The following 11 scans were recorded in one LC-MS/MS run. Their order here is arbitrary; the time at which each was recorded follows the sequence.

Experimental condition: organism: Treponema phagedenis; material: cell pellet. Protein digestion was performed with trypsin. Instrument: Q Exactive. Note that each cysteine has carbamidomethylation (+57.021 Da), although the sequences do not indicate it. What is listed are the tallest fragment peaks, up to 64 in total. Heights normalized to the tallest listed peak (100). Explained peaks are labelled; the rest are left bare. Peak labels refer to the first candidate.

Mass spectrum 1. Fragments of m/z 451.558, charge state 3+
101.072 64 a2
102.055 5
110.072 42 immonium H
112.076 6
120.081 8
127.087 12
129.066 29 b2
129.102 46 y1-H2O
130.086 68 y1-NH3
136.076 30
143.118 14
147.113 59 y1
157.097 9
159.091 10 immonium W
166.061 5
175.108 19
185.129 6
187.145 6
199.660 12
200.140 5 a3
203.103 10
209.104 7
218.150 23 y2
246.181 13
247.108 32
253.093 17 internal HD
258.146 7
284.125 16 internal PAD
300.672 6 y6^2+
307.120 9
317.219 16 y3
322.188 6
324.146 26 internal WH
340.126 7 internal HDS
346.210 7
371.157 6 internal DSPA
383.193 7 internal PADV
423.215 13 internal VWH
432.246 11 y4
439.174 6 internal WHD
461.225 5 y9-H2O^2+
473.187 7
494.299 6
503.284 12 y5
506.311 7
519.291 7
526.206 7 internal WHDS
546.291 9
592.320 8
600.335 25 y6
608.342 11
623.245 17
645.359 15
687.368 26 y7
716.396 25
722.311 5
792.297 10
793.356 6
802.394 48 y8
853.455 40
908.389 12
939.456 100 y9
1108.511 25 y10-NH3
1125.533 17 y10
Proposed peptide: GAVWHDSPADVAK
Certainty: 99%
Probable second peptide in the scan: TTLALHAVAEAQK/3 at m/z 451.59, with b2 203.103, y3 346.210, y5 546.291, y6 645.359, y7 716.396, y8 853.455
tR = 32.6 min

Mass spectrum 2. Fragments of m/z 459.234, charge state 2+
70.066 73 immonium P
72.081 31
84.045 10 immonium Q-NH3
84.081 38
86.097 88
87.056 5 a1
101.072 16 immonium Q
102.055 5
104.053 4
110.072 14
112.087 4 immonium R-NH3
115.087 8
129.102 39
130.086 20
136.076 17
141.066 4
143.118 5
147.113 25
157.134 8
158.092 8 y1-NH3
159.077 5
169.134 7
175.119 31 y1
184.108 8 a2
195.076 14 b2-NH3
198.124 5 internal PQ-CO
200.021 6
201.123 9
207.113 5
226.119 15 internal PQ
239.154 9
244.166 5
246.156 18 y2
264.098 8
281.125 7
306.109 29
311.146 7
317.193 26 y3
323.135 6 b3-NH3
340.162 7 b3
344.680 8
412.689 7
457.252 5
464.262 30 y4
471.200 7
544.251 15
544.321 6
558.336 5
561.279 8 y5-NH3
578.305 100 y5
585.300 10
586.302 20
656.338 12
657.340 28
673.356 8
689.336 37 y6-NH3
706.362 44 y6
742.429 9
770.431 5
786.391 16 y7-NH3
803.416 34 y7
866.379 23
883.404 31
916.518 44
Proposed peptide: NPQNFAAR
Certainty: 99%
tR = 22.3 min

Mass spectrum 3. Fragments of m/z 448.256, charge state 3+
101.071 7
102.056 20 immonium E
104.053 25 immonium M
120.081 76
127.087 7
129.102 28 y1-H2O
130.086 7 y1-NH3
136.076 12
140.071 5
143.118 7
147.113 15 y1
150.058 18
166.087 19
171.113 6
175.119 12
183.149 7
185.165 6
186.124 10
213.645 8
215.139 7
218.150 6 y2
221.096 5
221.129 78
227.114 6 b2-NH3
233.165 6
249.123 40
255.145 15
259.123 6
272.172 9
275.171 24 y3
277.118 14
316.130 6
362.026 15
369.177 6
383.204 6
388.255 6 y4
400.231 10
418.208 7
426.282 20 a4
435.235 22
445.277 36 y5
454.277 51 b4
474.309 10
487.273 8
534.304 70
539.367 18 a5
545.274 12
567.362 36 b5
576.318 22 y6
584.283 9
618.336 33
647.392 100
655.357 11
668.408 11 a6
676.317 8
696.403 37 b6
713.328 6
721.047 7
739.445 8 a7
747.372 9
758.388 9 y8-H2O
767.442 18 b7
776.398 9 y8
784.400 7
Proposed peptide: SRPILEAMGIGAK
Certainty: 99%
tR = 45.7 min

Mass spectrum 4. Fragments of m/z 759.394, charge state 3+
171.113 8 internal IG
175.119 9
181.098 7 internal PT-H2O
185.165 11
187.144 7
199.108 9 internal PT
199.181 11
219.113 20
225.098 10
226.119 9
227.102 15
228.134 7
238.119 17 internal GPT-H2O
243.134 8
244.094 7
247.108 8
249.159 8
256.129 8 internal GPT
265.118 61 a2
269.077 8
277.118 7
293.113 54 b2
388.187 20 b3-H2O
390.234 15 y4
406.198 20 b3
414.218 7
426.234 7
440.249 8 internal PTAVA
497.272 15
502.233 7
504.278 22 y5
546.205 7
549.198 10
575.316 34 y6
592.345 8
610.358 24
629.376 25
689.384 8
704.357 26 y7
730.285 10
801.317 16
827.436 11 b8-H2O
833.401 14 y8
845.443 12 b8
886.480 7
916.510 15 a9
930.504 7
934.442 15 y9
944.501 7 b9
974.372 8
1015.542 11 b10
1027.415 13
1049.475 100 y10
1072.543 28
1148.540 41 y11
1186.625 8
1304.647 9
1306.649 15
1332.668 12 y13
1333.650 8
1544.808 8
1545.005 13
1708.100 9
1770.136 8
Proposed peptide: EYLIGPTAVALVDTEEANTAAK
Certainty: 99%
tR = 68.4 min

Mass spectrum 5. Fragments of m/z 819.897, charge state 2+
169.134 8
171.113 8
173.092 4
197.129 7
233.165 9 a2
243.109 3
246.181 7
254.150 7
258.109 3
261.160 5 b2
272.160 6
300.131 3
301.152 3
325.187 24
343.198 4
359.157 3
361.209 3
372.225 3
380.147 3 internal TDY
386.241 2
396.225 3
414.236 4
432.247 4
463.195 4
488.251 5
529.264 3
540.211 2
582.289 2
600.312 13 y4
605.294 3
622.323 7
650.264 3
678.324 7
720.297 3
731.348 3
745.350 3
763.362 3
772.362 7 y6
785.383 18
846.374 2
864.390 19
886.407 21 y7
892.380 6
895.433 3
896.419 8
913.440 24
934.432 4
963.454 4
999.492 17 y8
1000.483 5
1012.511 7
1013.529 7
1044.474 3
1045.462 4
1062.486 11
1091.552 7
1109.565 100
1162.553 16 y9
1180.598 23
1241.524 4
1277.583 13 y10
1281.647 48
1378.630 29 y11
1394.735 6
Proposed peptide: FLTDYLNGDVYYR
Certainty: 99%
tR = 65.2 min

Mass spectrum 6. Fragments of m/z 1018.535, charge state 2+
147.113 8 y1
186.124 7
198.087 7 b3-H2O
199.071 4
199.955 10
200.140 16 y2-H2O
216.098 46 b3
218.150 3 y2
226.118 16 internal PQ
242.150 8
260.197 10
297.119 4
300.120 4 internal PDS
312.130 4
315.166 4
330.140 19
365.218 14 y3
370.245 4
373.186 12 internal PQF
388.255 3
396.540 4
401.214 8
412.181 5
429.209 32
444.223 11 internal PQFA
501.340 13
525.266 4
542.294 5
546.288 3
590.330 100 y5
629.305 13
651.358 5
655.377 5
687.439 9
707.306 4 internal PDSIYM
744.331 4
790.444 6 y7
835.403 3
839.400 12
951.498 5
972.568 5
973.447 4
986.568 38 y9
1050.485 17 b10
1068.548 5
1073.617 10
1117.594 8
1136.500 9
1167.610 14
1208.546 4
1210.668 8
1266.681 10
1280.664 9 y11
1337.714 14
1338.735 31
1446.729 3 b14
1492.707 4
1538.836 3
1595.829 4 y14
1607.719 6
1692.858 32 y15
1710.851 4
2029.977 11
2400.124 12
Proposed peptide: GSAKPDSIYMPVSIPQFAK
Certainty: 99%
tR = 59.2 min

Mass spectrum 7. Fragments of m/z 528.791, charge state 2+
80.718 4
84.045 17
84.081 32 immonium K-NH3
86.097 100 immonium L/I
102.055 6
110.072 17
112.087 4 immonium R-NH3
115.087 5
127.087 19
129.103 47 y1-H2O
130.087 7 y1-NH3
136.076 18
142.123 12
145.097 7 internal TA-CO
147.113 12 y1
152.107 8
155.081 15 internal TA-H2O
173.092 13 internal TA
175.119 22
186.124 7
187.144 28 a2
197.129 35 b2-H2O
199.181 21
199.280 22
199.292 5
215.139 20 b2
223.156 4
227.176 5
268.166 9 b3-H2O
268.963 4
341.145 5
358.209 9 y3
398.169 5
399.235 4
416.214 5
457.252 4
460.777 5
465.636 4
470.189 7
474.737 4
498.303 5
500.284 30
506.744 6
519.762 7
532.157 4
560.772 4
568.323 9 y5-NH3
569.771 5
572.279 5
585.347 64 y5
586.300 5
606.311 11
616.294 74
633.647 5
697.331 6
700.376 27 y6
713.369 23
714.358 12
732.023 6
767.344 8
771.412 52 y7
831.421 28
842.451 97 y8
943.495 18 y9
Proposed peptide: LTAADARPNK
Certainty: 90%
tR = 17.8 min

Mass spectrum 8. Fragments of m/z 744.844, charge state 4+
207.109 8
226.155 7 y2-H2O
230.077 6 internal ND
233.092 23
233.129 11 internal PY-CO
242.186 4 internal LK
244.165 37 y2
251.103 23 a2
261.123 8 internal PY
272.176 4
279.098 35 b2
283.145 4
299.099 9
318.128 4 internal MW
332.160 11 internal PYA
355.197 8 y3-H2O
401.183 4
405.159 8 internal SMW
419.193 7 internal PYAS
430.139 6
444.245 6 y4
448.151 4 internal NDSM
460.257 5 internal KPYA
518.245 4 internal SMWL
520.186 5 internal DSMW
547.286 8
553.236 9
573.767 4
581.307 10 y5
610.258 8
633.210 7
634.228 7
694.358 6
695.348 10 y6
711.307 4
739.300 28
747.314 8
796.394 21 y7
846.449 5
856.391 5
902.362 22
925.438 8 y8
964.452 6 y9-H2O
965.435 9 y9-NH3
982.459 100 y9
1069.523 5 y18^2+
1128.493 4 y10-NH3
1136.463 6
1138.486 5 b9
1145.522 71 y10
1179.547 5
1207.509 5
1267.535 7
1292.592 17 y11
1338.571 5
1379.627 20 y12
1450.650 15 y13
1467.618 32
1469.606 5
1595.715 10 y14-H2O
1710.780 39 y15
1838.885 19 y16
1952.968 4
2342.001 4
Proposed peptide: YDINDSMWLKPYASFYGETNHAEPK
Certainty: 99%
tR = 62.9 min

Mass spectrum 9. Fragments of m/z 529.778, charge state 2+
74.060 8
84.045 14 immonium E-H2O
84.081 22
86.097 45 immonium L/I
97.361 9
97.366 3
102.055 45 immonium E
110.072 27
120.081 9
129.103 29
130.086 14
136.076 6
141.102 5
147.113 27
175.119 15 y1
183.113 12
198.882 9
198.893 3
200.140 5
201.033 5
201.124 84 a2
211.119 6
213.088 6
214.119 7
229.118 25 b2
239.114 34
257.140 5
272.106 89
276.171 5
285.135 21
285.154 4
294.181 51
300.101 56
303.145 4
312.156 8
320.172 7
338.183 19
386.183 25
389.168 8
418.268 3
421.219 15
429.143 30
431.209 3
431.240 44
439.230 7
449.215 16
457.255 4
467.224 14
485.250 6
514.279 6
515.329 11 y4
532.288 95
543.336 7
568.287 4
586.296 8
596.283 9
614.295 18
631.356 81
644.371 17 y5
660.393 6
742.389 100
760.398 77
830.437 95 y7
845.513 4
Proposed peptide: DIGEENIIR
Certainty: 98%
tR = 42.7 min

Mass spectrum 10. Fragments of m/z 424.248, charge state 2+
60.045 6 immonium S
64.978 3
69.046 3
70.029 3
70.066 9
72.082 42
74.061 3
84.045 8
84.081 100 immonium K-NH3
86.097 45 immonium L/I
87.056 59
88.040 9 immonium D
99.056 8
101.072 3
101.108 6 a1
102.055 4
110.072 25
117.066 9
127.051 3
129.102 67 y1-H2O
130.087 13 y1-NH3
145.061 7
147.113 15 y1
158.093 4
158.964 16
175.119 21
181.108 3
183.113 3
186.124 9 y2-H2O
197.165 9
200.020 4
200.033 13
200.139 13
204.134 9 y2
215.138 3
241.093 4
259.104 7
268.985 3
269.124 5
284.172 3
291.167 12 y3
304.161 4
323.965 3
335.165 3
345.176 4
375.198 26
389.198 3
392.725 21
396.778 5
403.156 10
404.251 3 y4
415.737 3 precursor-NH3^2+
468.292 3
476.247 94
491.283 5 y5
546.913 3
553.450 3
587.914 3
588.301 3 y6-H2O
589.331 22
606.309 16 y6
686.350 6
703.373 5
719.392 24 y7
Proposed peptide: KIDSLSGK
Certainty: 99%
Probable second peptide in the scan: GSNITAER/2 at m/z 424.22, with b2 145.061, y1 175.119, b3 259.104, y2 304.161, y3 375.198, y4 476.247, y5 589.331, y6 703.373
tR = 17.5 min

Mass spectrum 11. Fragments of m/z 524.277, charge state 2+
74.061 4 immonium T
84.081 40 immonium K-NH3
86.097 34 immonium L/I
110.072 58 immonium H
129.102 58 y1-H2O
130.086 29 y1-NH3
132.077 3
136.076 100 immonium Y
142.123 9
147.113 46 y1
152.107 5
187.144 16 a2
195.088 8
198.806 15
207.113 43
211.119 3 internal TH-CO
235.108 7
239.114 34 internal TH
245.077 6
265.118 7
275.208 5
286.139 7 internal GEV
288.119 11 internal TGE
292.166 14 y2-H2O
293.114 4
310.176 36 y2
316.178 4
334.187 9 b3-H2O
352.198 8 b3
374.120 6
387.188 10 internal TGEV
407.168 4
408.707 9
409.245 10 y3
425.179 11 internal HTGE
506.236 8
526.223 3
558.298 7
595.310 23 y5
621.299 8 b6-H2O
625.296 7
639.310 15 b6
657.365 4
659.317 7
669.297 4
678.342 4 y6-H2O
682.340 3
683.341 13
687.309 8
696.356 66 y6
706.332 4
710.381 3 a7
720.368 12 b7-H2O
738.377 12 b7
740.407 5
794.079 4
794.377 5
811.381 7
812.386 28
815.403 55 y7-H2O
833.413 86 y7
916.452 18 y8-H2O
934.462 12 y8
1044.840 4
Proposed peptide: LTHTGEVYK
Certainty: 99%
tR = 18.3 min